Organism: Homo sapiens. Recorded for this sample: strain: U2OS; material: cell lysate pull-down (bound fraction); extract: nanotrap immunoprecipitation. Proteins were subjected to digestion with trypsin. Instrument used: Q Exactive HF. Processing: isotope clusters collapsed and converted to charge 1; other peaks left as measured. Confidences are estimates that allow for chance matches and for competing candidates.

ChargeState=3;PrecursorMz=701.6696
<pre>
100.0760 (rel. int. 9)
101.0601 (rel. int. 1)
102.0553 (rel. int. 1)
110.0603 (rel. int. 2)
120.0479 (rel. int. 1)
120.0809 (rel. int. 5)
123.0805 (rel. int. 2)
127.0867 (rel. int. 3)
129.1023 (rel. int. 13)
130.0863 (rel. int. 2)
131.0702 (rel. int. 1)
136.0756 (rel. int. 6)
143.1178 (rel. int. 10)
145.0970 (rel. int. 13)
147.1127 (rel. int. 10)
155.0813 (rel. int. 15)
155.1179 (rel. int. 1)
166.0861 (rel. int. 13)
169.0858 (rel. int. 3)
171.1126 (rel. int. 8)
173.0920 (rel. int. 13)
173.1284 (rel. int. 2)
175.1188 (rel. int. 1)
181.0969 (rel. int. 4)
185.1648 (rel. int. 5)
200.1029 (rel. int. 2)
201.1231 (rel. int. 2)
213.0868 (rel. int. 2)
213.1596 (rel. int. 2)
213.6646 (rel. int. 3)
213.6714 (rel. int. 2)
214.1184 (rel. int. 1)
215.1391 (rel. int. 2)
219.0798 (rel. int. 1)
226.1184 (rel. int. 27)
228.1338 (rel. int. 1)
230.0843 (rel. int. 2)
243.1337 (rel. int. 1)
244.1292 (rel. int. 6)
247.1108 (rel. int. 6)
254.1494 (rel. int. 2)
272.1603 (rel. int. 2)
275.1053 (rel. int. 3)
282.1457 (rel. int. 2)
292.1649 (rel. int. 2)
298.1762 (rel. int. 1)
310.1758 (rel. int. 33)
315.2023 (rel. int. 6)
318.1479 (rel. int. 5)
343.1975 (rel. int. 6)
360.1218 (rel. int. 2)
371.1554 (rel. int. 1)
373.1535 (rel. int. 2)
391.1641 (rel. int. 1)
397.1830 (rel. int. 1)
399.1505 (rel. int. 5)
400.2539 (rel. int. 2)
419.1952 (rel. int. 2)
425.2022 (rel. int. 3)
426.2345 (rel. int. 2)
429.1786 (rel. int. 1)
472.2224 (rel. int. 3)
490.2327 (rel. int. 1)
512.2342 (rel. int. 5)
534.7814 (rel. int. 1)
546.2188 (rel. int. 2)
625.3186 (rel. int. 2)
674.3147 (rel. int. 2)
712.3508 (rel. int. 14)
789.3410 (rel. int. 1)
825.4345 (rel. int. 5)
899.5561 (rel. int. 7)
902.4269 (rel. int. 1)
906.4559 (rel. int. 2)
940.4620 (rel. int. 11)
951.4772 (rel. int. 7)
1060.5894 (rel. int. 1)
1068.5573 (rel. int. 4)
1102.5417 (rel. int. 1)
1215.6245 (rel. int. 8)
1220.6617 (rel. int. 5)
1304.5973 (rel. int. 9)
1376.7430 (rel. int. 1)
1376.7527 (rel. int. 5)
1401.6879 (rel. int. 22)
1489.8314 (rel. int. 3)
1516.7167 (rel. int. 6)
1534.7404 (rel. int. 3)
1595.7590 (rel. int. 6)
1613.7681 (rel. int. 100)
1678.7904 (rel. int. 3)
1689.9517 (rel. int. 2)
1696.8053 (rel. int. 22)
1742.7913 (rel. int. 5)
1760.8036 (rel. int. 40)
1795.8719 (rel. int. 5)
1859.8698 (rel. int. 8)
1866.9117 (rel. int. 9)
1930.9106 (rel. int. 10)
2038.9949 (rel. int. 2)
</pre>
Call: ATAVM(+15.99)PDGQ(+0.98)FKDISLSDYK
Confidence in the match: near certain
PTMs: oxidation on M5 and deamidation on Q9; Calculated mass: 2101.9878 Da; Share of listed intensity explained: 79%; Cleavages seen: 16 of 18; Protein's organism: Homo sapiens; Neutral mass: 2101.987 Da; Order not shown by the fragments: A1-T2, G8-Q9
Interpreted peaks: [(120.0809, "imm F"), (129.1023, "y1-H2O"), (130.0863, "y1-NH3"), (136.0756, "imm Y"), (143.1178, "internal AV-CO"), (145.0970, "a2"), (147.1127, "y1"), (155.0813, "b2-H2O"), (171.1126, "internal AV"), (173.0920, "b2"), (173.1284, "internal IS-CO"), (201.1231, "internal IS"), (213.0868, "internal PD"), (226.1184, "b3-H2O"), (244.1292, "b3"), (247.1108, "internal VM(+15.99)"), (254.1494, "internal TAV-H2O"), (272.1603, "internal TAV"), (292.1649, "y2-H2O"), (310.1758, "y2"), (315.2023, "a4"), (318.1479, "internal AVM(+15.99)"), (343.1975, "b4"), (360.1218, "internal M(+15.99)PD"), (399.1505, "internal PDGQ(+0.98)"), (419.1952, "internal TAVM(+15.99)"), (425.2022, "y3"), (426.2345, "b5-CH4SO"), (472.2224, "b5-H2O"), (490.2327, "b5"), (512.2342, "y4"), (534.7814, "y9++"), (546.2188, "internal PDGQ(+0.98)F"), (625.3186, "y5"), (674.3147, "internal PDGQ(+0.98)FK"), (712.3508, "y6"), (825.4345, "y7"), (940.4620, "y8"), (1068.5573, "y9"), (1215.6245, "y10"), (1401.6879, "y12"), (1516.7167, "y13"), (1595.7590, "y14-H2O"), (1613.7681, "y14"), (1678.7904, "b16"), (1696.8053, "y15-CH4SO"), (1742.7913, "y15-H2O"), (1760.8036, "y15"), (1795.8719, "y16-CH4SO"), (1859.8698, "y16"), (1866.9117, "y17-CH4SO"), (1930.9106, "y17")]